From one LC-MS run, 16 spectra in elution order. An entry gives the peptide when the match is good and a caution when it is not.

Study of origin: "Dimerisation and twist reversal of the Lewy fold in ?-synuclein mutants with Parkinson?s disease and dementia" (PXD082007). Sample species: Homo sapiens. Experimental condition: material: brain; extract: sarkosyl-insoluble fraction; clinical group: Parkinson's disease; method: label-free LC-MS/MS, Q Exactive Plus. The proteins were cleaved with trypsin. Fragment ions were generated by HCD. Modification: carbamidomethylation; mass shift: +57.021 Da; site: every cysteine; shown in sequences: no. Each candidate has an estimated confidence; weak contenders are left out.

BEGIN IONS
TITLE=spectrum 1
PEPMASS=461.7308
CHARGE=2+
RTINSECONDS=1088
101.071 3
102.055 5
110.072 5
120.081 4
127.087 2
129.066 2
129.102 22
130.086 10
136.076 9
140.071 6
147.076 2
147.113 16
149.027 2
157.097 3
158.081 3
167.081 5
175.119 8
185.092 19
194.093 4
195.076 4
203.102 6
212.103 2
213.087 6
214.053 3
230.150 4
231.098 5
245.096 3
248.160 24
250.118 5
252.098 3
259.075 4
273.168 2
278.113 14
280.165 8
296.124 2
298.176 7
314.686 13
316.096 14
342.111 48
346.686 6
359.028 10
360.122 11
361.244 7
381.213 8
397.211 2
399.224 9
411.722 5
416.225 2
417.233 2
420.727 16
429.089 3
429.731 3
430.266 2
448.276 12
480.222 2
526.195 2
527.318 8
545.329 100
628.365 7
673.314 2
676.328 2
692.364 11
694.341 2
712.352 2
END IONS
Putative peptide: ETM[Oxidation]PSITK (prob. 99%)
From protein: Methylmalonate-semialdehyde/malonate-semialdehyde dehydrogenase [acylating], mitochondrial (ALDH6A1, Q02252)
Organism: Homo sapiens
Assignments:
147.113,y1
248.160,y2
361.244,y3
448.276,y4
545.329,y5
273.168,y5++
692.364,y6
346.686,y6++
397.211,y7++
231.098,b2
129.102,y1-H2O
130.086,y1-NH3
230.150,y2-H2O
430.266,y4-H2O
527.318,y5-H2O
628.365,y6-CH4SO
314.686,y6-CH4SO++
213.087,b2-H2O
360.122,b3-H2O
712.352,b7-CH4SO
102.055,a1
203.102,a2
429.731,precursor-CH4SO++
157.097,PS-CO internal
167.081,PS-H2O internal
185.092,PS internal
245.096,M[Oxidation]P internal
280.165,PSI-H2O internal
298.176,PSI internal
399.224,PSIT internal

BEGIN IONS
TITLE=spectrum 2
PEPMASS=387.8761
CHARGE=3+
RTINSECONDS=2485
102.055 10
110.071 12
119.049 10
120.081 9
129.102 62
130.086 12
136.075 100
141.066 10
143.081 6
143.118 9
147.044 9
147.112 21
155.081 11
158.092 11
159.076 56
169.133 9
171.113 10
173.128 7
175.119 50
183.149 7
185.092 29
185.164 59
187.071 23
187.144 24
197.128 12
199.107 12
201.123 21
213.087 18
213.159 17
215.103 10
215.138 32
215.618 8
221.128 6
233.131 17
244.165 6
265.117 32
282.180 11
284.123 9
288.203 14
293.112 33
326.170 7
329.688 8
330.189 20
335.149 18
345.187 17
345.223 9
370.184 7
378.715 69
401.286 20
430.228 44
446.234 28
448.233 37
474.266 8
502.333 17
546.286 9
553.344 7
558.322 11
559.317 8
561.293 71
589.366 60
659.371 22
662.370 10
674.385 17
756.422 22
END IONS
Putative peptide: YEIPTKPGEK (prob. 99%)
From protein: Valine--tRNA ligase, mitochondrial (VARS2, Q5ST30)
Organism: Homo sapiens
Assignments:
147.112,y1
430.228,y4
215.618,y4++
558.322,y5
659.371,y6
330.189,y6++
756.422,y7
378.715,y7++
293.112,b2
129.102,y1-H2O
130.086,y1-NH3
265.117,a2
284.123,PGE internal
102.055,immonium E
136.075,immonium Y

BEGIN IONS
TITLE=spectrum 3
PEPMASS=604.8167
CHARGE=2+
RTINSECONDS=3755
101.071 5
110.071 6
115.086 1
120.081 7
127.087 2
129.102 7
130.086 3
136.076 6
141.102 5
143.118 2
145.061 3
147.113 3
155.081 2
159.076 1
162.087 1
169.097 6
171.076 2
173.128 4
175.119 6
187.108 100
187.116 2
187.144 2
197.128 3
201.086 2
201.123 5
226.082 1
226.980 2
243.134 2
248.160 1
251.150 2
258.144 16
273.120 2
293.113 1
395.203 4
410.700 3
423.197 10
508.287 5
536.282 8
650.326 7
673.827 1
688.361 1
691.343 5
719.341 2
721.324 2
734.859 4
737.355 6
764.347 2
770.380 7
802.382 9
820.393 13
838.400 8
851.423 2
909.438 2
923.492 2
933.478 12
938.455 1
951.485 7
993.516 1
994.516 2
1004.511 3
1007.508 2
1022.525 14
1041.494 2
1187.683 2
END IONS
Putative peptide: AVDHINSTIAPA (prob. 99%)
From protein: Gamma-enolase (ENO2, P09104)
Organism: Homo sapiens
Assignments:
187.108,y2
258.144,y3
923.492,y9
423.197,b4
536.282,b5
650.326,b6
737.355,b7
838.400,b8
951.485,b9
1022.525,b10
169.097,y2-H2O
719.341,b7-H2O
820.393,b8-H2O
410.700,b8-H2O++
933.478,b9-H2O
1004.511,b10-H2O
143.118,a2
395.203,a4
508.287,a5
251.150,HI internal
110.071,immonium H

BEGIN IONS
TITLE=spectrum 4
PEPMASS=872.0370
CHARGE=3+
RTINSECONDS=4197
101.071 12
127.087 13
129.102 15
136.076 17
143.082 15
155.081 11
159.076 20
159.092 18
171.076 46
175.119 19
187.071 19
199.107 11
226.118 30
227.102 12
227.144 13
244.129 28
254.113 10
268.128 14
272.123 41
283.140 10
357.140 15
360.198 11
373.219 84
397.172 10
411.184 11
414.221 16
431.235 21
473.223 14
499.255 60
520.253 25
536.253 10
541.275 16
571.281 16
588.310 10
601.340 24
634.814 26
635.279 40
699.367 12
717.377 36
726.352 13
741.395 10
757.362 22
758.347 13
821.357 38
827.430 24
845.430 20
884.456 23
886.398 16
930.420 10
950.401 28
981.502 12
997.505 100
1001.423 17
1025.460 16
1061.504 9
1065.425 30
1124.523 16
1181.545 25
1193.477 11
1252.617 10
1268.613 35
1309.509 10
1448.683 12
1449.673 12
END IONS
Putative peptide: KSVDTSVQTDDEDQDEWDM[Oxidation]PTR via the M+1 peak (prob. 98%)
From protein: Protein piccolo (PCLO, Q9Y6V0)
Organism: Homo sapiens
Assignments:
175.119,y1
373.219,y3
520.253,y4
635.279,y5
821.357,y6
411.184,y6++
950.401,y7
1065.425,y8
1193.477,y9
717.377,b7
845.430,b8
1061.504,b10
571.281,y5-CH4SO
757.362,y6-CH4SO
886.398,y7-CH4SO
1001.423,y8-CH4SO
199.107,b2-NH3
699.367,b7-H2O
827.430,b8-H2O
414.221,b8-H2O++
101.071,immonium Q
159.092,immonium W

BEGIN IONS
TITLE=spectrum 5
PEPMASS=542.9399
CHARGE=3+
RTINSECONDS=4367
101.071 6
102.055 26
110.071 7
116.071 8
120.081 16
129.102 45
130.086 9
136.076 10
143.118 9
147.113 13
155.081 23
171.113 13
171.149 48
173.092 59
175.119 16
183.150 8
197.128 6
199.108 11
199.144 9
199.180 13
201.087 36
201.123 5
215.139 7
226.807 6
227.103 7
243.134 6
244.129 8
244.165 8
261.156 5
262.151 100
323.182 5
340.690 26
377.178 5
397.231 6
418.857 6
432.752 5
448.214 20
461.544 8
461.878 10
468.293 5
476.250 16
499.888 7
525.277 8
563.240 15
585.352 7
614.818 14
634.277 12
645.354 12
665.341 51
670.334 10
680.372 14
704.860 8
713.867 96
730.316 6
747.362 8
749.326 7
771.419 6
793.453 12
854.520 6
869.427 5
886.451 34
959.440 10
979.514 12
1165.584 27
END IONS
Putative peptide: AEPTLRPDIADADSR (prob. 99%)
From protein: SH3 and multiple ankyrin repeat domains protein 3 (SHANK3, Q9BYB0)
Organism: Homo sapiens
Assignments:
175.119,y1
262.151,y2
377.178,y3
448.214,y4
563.240,y5
634.277,y6
747.362,y7
959.440,y9
614.818,y11++
665.341,y12++
713.867,y13++
476.250,y13+++
201.087,b2
704.860,y13-H2O++
173.092,a2
171.113,PT-CO internal
197.128,TL-H2O internal
199.108,PT internal
215.139,TL internal
227.103,EP internal
468.293,PTLR internal
680.372,PTLRPD internal
102.055,immonium E

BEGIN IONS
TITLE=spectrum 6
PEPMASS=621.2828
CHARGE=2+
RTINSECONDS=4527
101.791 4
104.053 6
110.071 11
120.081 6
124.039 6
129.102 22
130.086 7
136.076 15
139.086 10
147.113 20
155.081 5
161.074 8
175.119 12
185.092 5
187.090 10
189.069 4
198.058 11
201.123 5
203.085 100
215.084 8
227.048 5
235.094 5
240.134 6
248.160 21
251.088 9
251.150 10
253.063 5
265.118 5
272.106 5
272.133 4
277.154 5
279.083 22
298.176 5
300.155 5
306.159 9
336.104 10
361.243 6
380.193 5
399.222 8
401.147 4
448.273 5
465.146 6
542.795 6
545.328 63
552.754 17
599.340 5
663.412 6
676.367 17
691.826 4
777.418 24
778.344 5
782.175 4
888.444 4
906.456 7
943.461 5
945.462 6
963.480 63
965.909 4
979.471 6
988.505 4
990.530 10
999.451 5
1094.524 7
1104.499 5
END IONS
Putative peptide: M[Oxidation]MGETMPSITK (prob. 85%); or MM[Oxidation]GETMPSITK (prob. 15%)
From protein: Methylmalonate-semialdehyde/malonate-semialdehyde dehydrogenase [acylating], mitochondrial (ALDH6A1, Q02252)
Organism: Homo sapiens
Assignments for the leading candidate:
147.113,y1
248.160,y2
361.243,y3
448.273,y4
545.328,y5
676.367,y6
777.418,y7
906.456,y8
963.480,y9
1094.524,y10
279.083,b2
336.104,b3
465.146,b4
129.102,y1-H2O
130.086,y1-NH3
888.444,y8-H2O
945.462,y9-H2O
215.084,b2-CH4SO
272.106,b3-CH4SO
401.147,b4-CH4SO
251.088,a2
161.074,MG-CO internal
185.092,PS internal
189.069,MG internal
201.123,SI internal
298.176,PSI internal
399.222,PSIT internal
104.053,immonium M

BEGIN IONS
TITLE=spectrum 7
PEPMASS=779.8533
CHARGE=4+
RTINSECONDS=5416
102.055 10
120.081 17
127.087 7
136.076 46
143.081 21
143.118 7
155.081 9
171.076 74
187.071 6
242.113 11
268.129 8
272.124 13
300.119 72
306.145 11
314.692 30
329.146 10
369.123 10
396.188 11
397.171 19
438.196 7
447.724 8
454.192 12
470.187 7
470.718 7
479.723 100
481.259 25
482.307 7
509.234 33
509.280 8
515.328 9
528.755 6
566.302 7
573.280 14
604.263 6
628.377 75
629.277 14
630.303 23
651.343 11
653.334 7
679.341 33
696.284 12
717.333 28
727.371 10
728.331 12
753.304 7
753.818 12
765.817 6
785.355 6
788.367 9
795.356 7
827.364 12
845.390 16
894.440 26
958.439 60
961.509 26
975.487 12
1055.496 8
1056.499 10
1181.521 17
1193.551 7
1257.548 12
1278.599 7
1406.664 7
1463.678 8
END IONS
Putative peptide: GLP[Oxidation]GPP[Oxidation]GAP[Oxidation]GPQGFQGPP[Oxidation]GEP[Oxidation]GEP[Oxidation]GASGPM[Oxidation]GPR (prob. 20%); or GLP[Oxidation]GPP[Oxidation]GAP[Oxidation]GPQGFQGPP[Oxidation]GEP[Oxidation]GEP[Oxidation]GASGP[Oxidation]MGPR (prob. 5%); or GLP[Oxidation]GPP[Oxidation]GAP[Oxidation]GPQGFQGPP[Oxidation]GEP[Oxidation]GEP[Oxidation]GASGPMGP[Oxidation]R (prob. 5%)
Assignments for the leading candidate:
573.280,y5
630.303,y6
717.333,y7
788.367,y8
845.390,y9
958.439,y10
479.723,y10++
1257.548,y13
629.277,y13++
827.364,y17++
679.341,b8
1278.599,b14
1406.664,b15
1463.678,b16
509.280,y5-CH4SO
566.302,y6-CH4SO
653.334,y7-CH4SO
894.440,y10-CH4SO
447.724,y10-CH4SO++
470.718,y10-H2O++
1193.551,y13-CH4SO
795.356,y17-CH4SO++
1056.499,b12-H2O
143.118,a2
651.343,a8
242.113,P[Oxidation]GA internal
268.129,P[Oxidation]GP internal
300.119,P[Oxidation]GE internal
329.146,P[Oxidation]GAS internal
396.188,P[Oxidation]GPQ internal
397.171,PP[Oxidation]GE internal
438.196,P[Oxidation]GPP[Oxidation]G internal
470.187,P[Oxidation]GEP[Oxidation]G internal
509.234,P[Oxidation]GPP[Oxidation]GA internal
102.055,immonium E
120.081,immonium F

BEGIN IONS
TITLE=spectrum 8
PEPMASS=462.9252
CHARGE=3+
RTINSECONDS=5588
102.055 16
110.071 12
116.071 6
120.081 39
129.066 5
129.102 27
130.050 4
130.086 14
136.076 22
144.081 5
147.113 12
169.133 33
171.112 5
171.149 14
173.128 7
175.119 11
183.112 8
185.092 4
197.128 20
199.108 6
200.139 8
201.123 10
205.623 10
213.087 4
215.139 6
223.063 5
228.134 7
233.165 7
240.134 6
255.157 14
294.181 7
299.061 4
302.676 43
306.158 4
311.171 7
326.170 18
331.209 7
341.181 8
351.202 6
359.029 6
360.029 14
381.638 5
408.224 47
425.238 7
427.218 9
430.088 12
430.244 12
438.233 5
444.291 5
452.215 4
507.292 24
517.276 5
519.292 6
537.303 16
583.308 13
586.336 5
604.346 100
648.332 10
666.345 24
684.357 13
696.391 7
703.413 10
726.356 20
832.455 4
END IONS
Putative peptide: EKTPVEVPVGGFK (prob. 99%)
From protein: Plectin (PLEC, Q15149)
Organism: Homo sapiens
Assignments:
147.113,y1
294.181,y2
351.202,y3
408.224,y4
507.292,y5
604.346,y6
302.676,y6++
703.413,y7
832.455,y8
684.357,b6
129.102,y1-H2O
130.086,y1-NH3
240.134,b2-H2O
341.181,b3-H2O
438.233,b4-H2O
537.303,b5-H2O
666.345,b6-H2O
102.055,a1
169.133,PV-CO internal
171.112,TP-CO internal
197.128,PV internal
199.108,TP internal
311.171,PVGG internal
326.170,PVE internal
425.238,PVEV internal
427.218,TPVE internal
120.081,immonium F

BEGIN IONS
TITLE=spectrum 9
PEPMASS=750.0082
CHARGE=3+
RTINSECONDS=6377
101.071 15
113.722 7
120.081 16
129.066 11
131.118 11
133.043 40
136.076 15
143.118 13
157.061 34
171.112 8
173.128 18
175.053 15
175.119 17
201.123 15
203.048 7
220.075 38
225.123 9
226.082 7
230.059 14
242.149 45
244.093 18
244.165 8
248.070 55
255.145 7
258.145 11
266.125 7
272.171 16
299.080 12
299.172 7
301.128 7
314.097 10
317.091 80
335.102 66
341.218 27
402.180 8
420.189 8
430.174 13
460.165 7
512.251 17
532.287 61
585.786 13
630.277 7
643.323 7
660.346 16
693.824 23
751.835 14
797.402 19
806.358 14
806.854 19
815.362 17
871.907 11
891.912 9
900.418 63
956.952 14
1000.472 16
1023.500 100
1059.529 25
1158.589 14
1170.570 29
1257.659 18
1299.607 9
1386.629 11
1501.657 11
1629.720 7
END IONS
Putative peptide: CSSIGIQDSEFPEHQPYPR via the M+1 peak (prob. 99%)
From protein: Disks large-associated protein 2 (DLGAP2, Q9P1A6)
Organism: Homo sapiens
Assignments:
175.119,y1
272.171,y2
532.287,y4
660.346,y5
797.402,y6
1023.500,y8
512.251,y8++
1170.570,y9
585.786,y9++
1299.607,y10
1386.629,y11
693.824,y11++
1501.657,y12
1629.720,y13
815.362,y13++
871.907,y14++
900.418,y15++
956.952,y16++
1000.472,y17++
248.070,b2
335.102,b3
255.145,y2-NH3
643.323,y5-NH3
806.358,y13-H2O++
806.854,y13-NH3++
891.912,y15-NH3++
230.059,b2-H2O
317.091,b3-H2O
430.174,b4-H2O
133.043,a1
220.075,a2
143.118,IG-CO internal
171.112,IG internal
173.128,SI-CO internal
201.123,SI internal
242.149,IQ internal
244.093,QD internal
258.145,SIG internal
266.125,HQ internal
299.172,GIQ internal
460.165,QDSE internal
101.071,immonium Q
120.081,immonium F
136.076,immonium Y

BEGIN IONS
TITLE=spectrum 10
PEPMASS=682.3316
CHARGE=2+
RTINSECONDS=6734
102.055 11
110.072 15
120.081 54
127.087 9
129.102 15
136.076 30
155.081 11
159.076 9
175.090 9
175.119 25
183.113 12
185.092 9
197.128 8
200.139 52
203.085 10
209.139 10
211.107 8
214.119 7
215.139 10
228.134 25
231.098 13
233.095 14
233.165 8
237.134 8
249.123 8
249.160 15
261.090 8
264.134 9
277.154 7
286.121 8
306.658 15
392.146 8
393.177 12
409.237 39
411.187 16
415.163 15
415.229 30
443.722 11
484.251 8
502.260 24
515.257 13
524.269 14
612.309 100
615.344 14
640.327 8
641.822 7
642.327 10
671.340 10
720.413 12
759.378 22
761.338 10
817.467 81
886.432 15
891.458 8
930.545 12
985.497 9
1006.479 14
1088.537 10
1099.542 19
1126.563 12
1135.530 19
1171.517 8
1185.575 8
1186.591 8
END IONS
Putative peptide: NLEDFEISPNGK via the M+1 peak (prob. 99%)
From protein: NACHT and WD repeat domain-containing protein 2 (NWD2, Q9ULI1)
Organism: Homo sapiens
Assignments:
415.229,y4
502.260,y5
615.344,y6
891.458,y8
1006.479,y9
1135.530,y10
228.134,b2
129.102,y1-H2O
484.251,y5-H2O
211.107,b2-NH3
200.139,a2
392.146,EDF internal
102.055,immonium E
120.081,immonium F

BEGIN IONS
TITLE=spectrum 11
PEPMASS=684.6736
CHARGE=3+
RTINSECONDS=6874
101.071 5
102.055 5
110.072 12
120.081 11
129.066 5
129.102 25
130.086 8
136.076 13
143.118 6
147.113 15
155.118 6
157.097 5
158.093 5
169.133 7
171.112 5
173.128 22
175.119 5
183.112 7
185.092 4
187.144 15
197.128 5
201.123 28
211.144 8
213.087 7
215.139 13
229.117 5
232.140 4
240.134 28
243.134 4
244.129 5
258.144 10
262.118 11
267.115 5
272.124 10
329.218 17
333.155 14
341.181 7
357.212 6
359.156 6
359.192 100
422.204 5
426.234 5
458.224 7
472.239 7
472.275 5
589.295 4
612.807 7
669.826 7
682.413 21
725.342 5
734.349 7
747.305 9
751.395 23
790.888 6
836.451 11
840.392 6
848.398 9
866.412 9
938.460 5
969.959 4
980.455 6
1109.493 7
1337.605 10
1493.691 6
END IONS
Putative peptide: LSGVDLENGTCSHPLIPDK (prob. 99%)
From protein: Isoleucine--tRNA ligase, mitochondrial (IARS2, Q9NSE4)
Organism: Homo sapiens
Assignments:
147.113,y1
359.192,y3
472.275,y4
682.413,y6
612.807,y11++
669.826,y12++
734.349,y13++
848.398,y15++
969.959,y18++
201.123,b2
258.144,b3
357.212,b4
472.239,b5
129.102,y1-H2O
130.086,y1-NH3
244.129,y2-H2O
341.181,y3-H2O
725.342,y13-H2O++
183.112,b2-H2O
240.134,b3-H2O
173.128,a2
329.218,a4
157.097,GV internal
185.092,PD-CO internal
211.144,PL internal
213.087,PD internal
215.139,LE-CO internal
229.117,DL internal
243.134,LE internal
272.124,GVD internal
359.156,SGVD internal
102.055,immonium E
110.072,immonium H

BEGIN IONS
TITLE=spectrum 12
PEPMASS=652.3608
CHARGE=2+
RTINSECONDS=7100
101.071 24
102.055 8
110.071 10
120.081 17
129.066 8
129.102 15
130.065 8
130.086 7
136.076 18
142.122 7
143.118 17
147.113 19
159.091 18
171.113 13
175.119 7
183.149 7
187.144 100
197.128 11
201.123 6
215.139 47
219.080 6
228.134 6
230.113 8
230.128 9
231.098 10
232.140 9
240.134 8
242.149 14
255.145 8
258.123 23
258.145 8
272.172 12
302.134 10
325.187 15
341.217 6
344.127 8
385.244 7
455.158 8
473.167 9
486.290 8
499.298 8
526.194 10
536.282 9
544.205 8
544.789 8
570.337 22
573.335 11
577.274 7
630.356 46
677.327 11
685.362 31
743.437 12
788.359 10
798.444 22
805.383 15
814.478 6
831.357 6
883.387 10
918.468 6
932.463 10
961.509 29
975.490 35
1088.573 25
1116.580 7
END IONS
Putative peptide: TILGIQCELQK via the M+1 peak (prob. 99%)
From protein: Teneurin-1 (TENM1, Q9UKZ4)
Organism: Homo sapiens
Assignments:
147.113,y1
677.327,y5
805.383,y6
918.468,y7
975.490,y8
1088.573,y9
544.789,y9++
215.139,b2
385.244,b4
129.102,y1-H2O
130.086,y1-NH3
258.145,y2-NH3
788.359,y6-NH3
536.282,y9-NH3++
197.128,b2-H2O
187.144,a2
101.071,immonium Q
102.055,immonium E

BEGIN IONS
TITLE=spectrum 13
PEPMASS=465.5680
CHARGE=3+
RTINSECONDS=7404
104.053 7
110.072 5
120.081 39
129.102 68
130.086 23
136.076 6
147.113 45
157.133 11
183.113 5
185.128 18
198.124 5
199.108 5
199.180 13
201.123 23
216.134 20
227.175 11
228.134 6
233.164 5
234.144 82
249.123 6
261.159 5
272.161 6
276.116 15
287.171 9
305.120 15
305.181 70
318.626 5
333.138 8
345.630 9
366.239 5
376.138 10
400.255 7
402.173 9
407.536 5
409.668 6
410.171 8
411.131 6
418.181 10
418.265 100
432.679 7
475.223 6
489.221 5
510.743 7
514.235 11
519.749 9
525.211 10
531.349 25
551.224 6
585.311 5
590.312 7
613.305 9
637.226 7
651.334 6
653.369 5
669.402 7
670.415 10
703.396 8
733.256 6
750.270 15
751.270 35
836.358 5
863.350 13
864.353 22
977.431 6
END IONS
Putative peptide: AFCDQQ[Deamidated]LLTVAK (prob. 30%); or AFCDQ[Deamidated]QLLTVAK (prob. 25%)
Assignments for the leading candidate:
147.113,y1
418.265,y4
531.349,y5
751.270,b6
864.353,b7
977.431,b8
129.102,y1-H2O
130.086,y1-NH3
201.123,y2-NH3
400.255,y4-H2O
733.256,b6-H2O
836.358,a7
272.161,TVA internal
120.081,immonium F

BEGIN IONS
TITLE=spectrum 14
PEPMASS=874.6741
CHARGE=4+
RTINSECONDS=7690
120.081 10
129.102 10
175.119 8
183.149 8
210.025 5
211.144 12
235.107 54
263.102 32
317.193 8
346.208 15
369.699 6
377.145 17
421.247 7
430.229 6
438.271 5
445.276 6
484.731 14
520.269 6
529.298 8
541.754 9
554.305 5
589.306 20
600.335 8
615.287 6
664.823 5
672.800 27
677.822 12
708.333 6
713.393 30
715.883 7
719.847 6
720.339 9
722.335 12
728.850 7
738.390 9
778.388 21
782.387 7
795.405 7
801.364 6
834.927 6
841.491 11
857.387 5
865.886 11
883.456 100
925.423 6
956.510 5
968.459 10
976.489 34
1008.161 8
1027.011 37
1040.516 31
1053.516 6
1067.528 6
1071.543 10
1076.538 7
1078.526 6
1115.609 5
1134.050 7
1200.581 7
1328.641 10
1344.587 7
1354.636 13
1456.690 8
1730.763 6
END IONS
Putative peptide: DFNPPHVHGIDDVTGEPLVQQEDDKPEAVAAR (prob. 99%)
From protein: Adenylate kinase 4, mitochondrial (AK4, P27144)
Organism: Homo sapiens
Assignments:
175.119,y1
317.193,y3
713.393,y7
841.491,y8
421.247,y8++
956.510,y9
1071.543,y10
1200.581,y11
1328.641,y12
664.823,y12++
1456.690,y13
728.850,y13++
778.388,y14++
834.927,y15++
883.456,y16++
589.306,y16+++
976.489,y18++
1027.011,y19++
1076.538,y20++
1134.050,y21++
1008.161,y28+++
1040.516,y29+++
1078.526,y30+++
263.102,b2
377.145,b3
615.287,b11++
1344.587,b12
672.800,b12++
722.335,b13++
801.364,b15++
1730.763,b16
865.886,b16++
719.847,y13-H2O++
720.339,y13-NH3++
1067.528,y20-H2O++
235.107,a2
183.149,PL-CO internal
211.144,PL internal
438.271,PLVQ internal
120.081,immonium F

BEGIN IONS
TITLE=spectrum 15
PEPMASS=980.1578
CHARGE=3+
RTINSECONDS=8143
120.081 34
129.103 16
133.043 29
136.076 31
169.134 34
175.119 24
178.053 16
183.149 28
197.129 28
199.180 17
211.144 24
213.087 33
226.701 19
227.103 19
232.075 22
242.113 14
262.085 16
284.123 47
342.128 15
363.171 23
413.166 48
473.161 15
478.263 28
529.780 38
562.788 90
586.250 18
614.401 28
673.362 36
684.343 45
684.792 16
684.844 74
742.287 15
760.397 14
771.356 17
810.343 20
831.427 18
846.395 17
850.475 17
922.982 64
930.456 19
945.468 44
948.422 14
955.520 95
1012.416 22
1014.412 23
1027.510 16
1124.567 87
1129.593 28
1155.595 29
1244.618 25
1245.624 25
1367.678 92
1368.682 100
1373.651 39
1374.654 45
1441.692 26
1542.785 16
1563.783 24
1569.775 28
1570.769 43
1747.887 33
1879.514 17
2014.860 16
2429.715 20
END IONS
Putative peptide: RSSSALASANLADEPVPDAEPEDGLLGVR via the M+2 peak (prob. 90%)
From protein: Caskin-1 (CASKIN1, Q8WXD9)
Organism: Homo sapiens
Assignments:
175.119,y1
614.401,y6
955.520,y9
478.263,y9++
1155.595,y11
1367.678,y13
684.343,y13++
1563.783,y15
673.362,b7
760.397,b8
831.427,b9
945.468,b10
529.780,b11++
1129.593,b12
1244.618,b13
1373.651,b14
1569.775,b16
284.123,PDA internal
342.128,DEP internal
413.166,ADEP internal
684.844,y13++ M+1
1245.624,b13 M+1
1368.682,y13 M+1
1374.654,b14 M+1
1570.769,b16 M+1

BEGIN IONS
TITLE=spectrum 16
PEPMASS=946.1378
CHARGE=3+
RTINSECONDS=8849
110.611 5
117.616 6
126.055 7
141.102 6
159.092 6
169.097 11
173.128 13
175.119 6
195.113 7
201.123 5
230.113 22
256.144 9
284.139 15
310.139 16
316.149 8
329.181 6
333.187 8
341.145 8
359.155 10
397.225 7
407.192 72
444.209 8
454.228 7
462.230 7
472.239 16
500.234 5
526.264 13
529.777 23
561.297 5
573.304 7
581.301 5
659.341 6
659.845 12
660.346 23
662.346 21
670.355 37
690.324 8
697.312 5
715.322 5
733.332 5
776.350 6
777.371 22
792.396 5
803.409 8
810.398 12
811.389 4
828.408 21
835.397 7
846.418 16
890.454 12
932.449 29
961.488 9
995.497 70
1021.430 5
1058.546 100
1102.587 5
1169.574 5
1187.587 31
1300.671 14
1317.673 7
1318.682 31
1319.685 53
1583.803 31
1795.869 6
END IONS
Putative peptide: TQVDTSTLPPPDPWLEPAIDTVETGR via the M+1 peak (prob. 99%)
From protein: Disks large-associated protein 2 (DLGAP2, Q9P1A6)
Organism: Homo sapiens
Assignments:
175.119,y1
333.187,y3
462.230,y4
561.297,y5
662.346,y6
777.371,y7
890.454,y8
961.488,y9
1058.546,y10
529.777,y10++
1187.587,y11
1300.671,y12
1583.803,y14
1795.869,y16
995.497,y18++
230.113,b2
329.181,b3
444.209,b4
733.332,b7
846.418,b8
1169.574,y11-H2O
715.322,b7-H2O
828.408,b8-H2O
141.102,PA-CO internal
169.097,PA internal
173.128,TV-CO internal
195.113,PP internal
201.123,TV internal
256.144,PW-CO internal
284.139,PW internal
310.139,PPD internal
316.149,VDT internal
397.225,PWL internal
407.192,PPPD internal
526.264,PWLE internal
690.324,PPPDPW internal
159.092,immonium W